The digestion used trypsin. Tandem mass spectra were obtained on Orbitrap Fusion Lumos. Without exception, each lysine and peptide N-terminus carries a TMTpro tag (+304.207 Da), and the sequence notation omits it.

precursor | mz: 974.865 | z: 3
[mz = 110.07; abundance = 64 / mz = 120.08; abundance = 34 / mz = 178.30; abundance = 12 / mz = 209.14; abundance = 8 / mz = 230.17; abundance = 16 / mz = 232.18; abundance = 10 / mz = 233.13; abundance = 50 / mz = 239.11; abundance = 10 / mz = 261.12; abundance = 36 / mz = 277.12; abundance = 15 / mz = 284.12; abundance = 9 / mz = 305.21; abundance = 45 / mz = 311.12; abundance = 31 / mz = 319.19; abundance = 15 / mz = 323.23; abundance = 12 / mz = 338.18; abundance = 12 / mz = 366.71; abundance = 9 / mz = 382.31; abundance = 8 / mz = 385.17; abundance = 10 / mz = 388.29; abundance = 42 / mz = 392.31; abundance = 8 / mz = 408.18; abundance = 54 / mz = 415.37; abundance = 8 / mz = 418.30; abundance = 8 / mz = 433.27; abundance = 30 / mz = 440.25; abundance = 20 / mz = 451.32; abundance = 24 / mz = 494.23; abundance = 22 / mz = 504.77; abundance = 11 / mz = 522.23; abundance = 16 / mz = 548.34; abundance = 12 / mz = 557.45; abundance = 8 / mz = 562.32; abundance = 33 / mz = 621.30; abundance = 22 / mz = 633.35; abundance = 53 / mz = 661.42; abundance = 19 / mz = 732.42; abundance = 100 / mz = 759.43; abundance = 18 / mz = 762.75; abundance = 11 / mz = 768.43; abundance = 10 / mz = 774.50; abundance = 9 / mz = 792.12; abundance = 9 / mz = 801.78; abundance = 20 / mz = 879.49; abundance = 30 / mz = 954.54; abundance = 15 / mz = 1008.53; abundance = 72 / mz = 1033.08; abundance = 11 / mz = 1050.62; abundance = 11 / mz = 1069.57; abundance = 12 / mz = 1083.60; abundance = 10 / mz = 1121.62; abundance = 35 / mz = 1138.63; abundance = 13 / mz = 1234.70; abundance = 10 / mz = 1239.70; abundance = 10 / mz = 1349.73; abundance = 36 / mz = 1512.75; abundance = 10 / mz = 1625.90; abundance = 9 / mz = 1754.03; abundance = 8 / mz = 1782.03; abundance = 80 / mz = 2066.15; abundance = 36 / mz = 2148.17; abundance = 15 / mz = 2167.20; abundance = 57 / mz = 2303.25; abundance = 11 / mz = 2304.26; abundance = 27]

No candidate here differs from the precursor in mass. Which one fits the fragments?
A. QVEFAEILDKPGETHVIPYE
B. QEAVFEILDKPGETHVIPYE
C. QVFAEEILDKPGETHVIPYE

Candidate B. For the b and y ions, the match counts are 13 for A, 15 for B and 13 for C.

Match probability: 99%
Fragment matches: 311.12 y2 | 408.18 y3 | 433.27 b1 | 562.32 b2 | 633.35 b3 | 732.42 b4 | 879.49 b5 | 1008.53 b6 | 1121.62 b7 | 1234.70 b8 | 1349.73 b9 | 1782.03 b10 | 1033.08 b13^2+ | 1083.60 b14^2+ | 2303.25 b15 | 2148.17 b14-18 | 1754.03 a10 | 233.13 internal PY-28 | 239.11 internal TH | 261.12 internal PY | 277.12 internal FE | 284.12 internal PGE | 338.18 internal THV | 385.17 internal PGET | 522.23 internal PGETH | 548.34 internal DK | 621.30 internal PGETHV | 661.42 internal LDK | 774.50 internal ILDK | 110.07 Imm-H | 120.08 Imm-F | 305.21 cleaved tag | 2304.26 b15 M+1